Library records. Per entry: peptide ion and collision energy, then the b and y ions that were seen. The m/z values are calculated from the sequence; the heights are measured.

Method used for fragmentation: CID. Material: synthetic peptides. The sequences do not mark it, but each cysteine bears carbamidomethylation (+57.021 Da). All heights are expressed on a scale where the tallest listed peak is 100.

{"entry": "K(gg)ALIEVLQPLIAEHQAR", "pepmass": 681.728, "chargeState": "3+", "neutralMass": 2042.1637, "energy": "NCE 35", "m_z": [246.16,256.14,270.68,314.18,320.66,335.20,356.18,374.21,384.73,412.72,427.27,441.28,469.26,505.31,511.27,517.79,540.35,553.83,581.82,610.37,638.36,640.32,666.92,669.39,687.90,702.43,711.35,752.42,766.96,768.46,808.96,824.44,835.49,865.50,881.55,901.02,935.03,937.52,1009.60,1034.57,1106.66,1162.63,1219.74,1275.72,1332.82], "int": [3.0,3.0,2.0,19.0,2.0,1.0,10.0,8.0,4.0,13.0,39.0,7.0,5.0,8.0,20.0,88.0,30.0,11.0,12.0,13.0,34.0,27.0,18.0,27.0,4.0,8.0,50.0,44.0,5.0,36.0,100.0,27.0,10.0,74.0,21.0,27.0,6.0,10.0,30.0,78.0,1.0,6.0,5.0,2.0,1.0], "ann": ["y2","y4^2","b4^2","b2","y5^2","b5^2","y6^2","y3","b6^2","y7^2","b3","b7^2","y8^2","b8^2","y4","y9^2","b4","b9^2","y10^2","b10^2","y11^2","y5","b11^2","b5","y12^2","b12^2","y6","y13^2","b13^2","b6","y14^2","y7","b14^2","y15^2","b7","y16^2","b16^2","y8","b8","y9","b9","y10","b10","y11","b11"]}

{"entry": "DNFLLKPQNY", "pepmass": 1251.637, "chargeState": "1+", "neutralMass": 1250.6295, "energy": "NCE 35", "m_z": [377.15,490.23,521.24,603.31,649.33,731.41,762.41,828.46,875.50,956.52,1022.57,1070.56,1136.61], "int": [36.0,66.0,29.0,100.0,62.0,7.0,29.0,11.0,10.0,15.0,13.0,41.0,100.0], "ann": ["b3","b4","y4","b5","y5","b6","y6","b7","y7","b8","y8","b9","y9"]}

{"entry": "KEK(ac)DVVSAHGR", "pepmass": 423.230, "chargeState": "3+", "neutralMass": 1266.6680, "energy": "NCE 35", "m_z": [175.12,185.10,220.62,232.14,264.14,272.14,313.67,321.68,363.21,369.20,371.21,414.73,428.25,440.24,505.77,518.77,527.27,543.28,570.29,626.34,642.35,725.41,741.41,828.45,840.43,899.48], "int": [2.0,15.0,6.0,13.0,32.0,2.0,14.0,3.0,30.0,36.0,3.0,4.0,2.0,23.0,6.0,6.0,100.0,31.0,11.0,13.0,57.0,2.0,13.0,3.0,1.0,3.0], "ann": ["y1","y3^2","y4^2","y2","y5^2","b4^2","y6^2","b5^2","y7^2","y3","b6^2","b7^2","b3","y4","y9^2","b9^2","y5","b4","y10^2","y6","b5","y7","b6","b7","y8","b8"]}

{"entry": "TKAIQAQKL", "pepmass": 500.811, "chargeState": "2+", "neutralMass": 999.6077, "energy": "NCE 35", "m_z": [230.15,260.20,301.19,371.22,386.24,388.26,414.27,435.26,450.29,459.29,542.33,587.35,613.37,700.44,741.43,771.47,869.52], "int": [33.0,16.0,11.0,6.0,56.0,5.0,32.0,19.0,7.0,24.0,16.0,25.0,10.0,31.0,44.0,100.0,8.0], "ann": ["b2","y2","b3","b7^2","y7^2","y3","b4","b8^2","y8^2","y4","b5","y5","b6","y6","b7","y7","b8"]}

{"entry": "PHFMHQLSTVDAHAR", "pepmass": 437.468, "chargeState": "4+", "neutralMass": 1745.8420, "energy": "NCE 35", "m_z": [175.12,192.11,217.43,227.63,235.12,246.16,285.14,286.15,325.65,334.68,360.51,366.53,382.19,383.21,385.20,389.68,412.21,428.72,431.87,446.22,454.25,455.55,485.26,489.73,501.24,504.92,513.23,524.92,540.26,549.29,550.60,569.28,589.79,617.82,647.31,650.29,668.35,682.82,683.34,756.87,769.40,778.35,856.43,891.43], "int": [6.0,25.0,2.0,98.0,33.0,29.0,12.0,2.0,16.0,12.0,36.0,9.0,4.0,19.0,7.0,46.0,14.0,73.0,2.0,10.0,11.0,7.0,27.0,6.0,4.0,100.0,4.0,1.0,20.0,23.0,42.0,26.0,10.0,8.0,57.0,16.0,5.0,5.0,2.0,1.0,4.0,2.0,5.0,3.0], "ann": ["y1","y3^2","b5^3","y4^2","b2","y2","y5^2","y8^3","b5^2","y6^2","b9^3","y10^3","b3","y3","y7^2","b6^2","y11^3","y8^2","b11^3","b7^2","y4","b12^3","y9^2","b8^2","b13^3","y13^3","b4","b14^3","b9^2","y10^2","y14^3","y5","b10^2","y11^2","b11^2","b5","y6","b12^2","y12^2","y13^2","y7","b6","y8","b7"]}

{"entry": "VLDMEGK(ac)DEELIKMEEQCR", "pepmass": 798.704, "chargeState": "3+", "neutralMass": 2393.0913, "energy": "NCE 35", "m_z": [328.19,463.21,490.72,547.26,588.27,592.25,603.80,668.32,721.29,732.84,771.89,790.36,815.40,852.33,875.41,903.92,968.44,980.43,1033.96,1091.48,1093.51,1148.02,1414.68], "int": [5.0,2.0,5.0,2.0,4.0,2.0,1.0,3.0,2.0,4.0,1.0,11.0,1.0,3.0,5.0,50.0,28.0,1.0,25.0,100.0,2.0,5.0,2.0], "ann": ["b3","y3","y7^2","y8^2","b5","y4","y9^2","y10^2","y5","y11^2","b13^2","y12^2","b7","y6","y13^2","y14^2","y15^2","y7","y16^2","y17^2","y8","y18^2","b12"]}

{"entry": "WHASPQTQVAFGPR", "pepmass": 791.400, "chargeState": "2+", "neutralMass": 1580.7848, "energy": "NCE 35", "m_z": [324.15,329.19,395.18,476.26,482.21,547.30,550.80,646.37,698.36,707.33,774.43,808.37,875.47,936.43,1003.53,1035.50,1100.58,1106.54,1187.62,1253.61,1258.65,1310.63], "int": [60.0,5.0,21.0,10.0,18.0,13.0,3.0,6.0,34.0,3.0,22.0,2.0,6.0,4.0,3.0,8.0,100.0,7.0,63.0,11.0,99.0,2.0], "ann": ["b2","y3","b3","y4","b4","y5","y10^2","y6","y13^2","b6","y7","b7","y8","b8","y9","b9","y10","b10","y11","b11","y12","b12"]}

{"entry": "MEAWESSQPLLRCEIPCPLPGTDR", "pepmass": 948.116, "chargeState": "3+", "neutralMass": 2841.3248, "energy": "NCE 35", "m_z": [332.13,506.75,518.21,545.27,563.29,647.25,714.85,734.28,755.40,785.88,794.87,821.31,842.42,859.39,898.96,915.93,1011.52,1012.49,1044.47,1046.42,1055.03,1098.55,1125.57,1149.54,1159.51,1163.07,1254.61,1256.11,1272.59,1277.10,1291.63,1334.61,1356.15,1414.65,1428.69,1830.85], "int": [3.0,30.0,2.0,19.0,2.0,3.0,2.0,2.0,27.0,22.0,1.0,2.0,9.0,25.0,4.0,84.0,7.0,100.0,8.0,1.0,12.0,28.0,8.0,20.0,6.0,19.0,3.0,13.0,4.0,2.0,13.0,1.0,2.0,2.0,2.0,13.0], "ann": ["b3","y9^2","b4","y5","y10^2","b5","b12^2","b6","y7","y13^2","b13^2","b7","y14^2","b14^2","y15^2","b15^2","y17^2","y9","b17^2","b9","y18^2","y19^2","y10","b19^2","b10","y20^2","y11","y21^2","b11","b22^2","y22^2","b23^2","y23^2","y12","b12","b15"]}